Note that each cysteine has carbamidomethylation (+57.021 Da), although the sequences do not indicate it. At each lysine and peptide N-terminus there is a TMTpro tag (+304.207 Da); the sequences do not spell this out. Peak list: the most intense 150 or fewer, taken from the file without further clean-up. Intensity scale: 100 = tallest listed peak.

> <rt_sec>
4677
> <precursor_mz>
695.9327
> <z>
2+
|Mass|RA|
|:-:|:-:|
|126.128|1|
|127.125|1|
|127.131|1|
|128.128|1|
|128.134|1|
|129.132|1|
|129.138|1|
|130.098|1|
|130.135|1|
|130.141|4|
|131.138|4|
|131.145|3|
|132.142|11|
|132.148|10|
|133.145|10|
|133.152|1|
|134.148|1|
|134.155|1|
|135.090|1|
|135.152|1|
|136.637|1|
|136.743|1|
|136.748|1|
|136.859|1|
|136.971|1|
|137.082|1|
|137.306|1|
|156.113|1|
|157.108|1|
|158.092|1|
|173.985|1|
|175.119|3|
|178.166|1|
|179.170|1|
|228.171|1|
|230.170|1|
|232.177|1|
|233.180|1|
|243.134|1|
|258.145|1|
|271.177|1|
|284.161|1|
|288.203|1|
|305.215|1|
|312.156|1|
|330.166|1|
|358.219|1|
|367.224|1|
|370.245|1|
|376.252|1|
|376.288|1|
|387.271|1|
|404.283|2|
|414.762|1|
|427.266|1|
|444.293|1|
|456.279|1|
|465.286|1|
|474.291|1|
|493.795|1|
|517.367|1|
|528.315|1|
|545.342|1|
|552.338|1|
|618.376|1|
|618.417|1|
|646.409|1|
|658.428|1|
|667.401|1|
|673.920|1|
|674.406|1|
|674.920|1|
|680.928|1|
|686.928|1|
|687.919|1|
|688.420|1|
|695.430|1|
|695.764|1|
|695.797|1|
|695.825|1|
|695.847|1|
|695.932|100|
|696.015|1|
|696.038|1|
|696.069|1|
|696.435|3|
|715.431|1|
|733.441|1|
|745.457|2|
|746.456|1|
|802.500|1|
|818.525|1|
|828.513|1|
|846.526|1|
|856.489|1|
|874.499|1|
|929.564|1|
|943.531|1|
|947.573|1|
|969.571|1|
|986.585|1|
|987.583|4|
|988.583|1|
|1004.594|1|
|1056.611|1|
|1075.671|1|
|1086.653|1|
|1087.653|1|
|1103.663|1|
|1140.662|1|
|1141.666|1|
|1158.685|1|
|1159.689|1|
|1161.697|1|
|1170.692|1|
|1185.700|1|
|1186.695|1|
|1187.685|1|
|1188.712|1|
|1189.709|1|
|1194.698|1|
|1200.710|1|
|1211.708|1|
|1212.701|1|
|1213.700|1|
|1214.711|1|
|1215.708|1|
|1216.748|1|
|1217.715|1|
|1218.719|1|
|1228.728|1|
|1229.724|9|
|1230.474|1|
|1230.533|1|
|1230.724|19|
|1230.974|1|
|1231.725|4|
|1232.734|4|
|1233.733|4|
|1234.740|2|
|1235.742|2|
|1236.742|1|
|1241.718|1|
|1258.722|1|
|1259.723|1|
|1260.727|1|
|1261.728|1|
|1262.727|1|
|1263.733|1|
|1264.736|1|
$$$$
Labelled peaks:
126.128  tag reporter
127.125  tag reporter
127.131  tag reporter
128.128  tag reporter
128.134  tag reporter
129.132  tag reporter
129.138  tag reporter
130.135  tag reporter
130.141  tag reporter
131.138  tag reporter
131.145  tag reporter
132.142  tag reporter
132.148  tag reporter
133.145  tag reporter
133.152  tag reporter
134.148  tag reporter
134.155  tag reporter
135.152  tag reporter
157.108  y1-H2O+
158.092  y1-NH3+
175.119  y1+
258.145  int(TGV)
271.177  y2-NH3+
288.203  y2+
305.215  tag ion
312.156  int(LES-H2O)
330.166  int(LES)
370.245  y3-NH3+
376.288  a1+
387.271  y3+
404.283  b1+
427.266  y4-NH3+
444.293  y4+
517.367  b2+
528.315  y5-NH3+
545.342  y5+
618.417  a3+
646.409  b3+
658.428  y6+
686.928  precursor-H2O++
695.932  precursor++
715.431  b4-H2O+
733.441  b4+
745.457  y7+
746.456  y7+ isotope
818.525  a5+
828.513  b5-H2O+
846.526  b5+
856.489  y8-H2O+
874.499  y8+
929.564  b6-H2O+
947.573  b6+
969.571  y9-H2O+
986.585  b7-H2O+
987.583  y9+
988.583  y9+ isotope
1004.594  b7+
1075.671  a8+
1103.663  b8+
1216.748  b9+
Hits: {"VLESLTGVLR": "99%"}
Modified residues: only the fixed ones; Elemental formula: C56[13C]7H112N14[15N]2O18; Calculated mass: 1389.8516 Da; Mass error: -0.5 ppm; Bond coverage: 9 of 9; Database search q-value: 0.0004; Protein: Importin-4 (Ipo4, Q8VI75); Residues: 773-782; Taxon: Mus musculus; Measured neutral mass: 1389.851 Da; Specificity: one end was not made by the enzyme; Stretches of unproven order: none

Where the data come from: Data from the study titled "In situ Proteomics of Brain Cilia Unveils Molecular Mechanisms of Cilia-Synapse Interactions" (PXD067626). Derived from Mus musculus. Experimental condition: extract: streptavidin-enriched biotinylated proteins; fraction: fraction 9. Enzyme: trypsin. Fragmentation was carried out by HCD.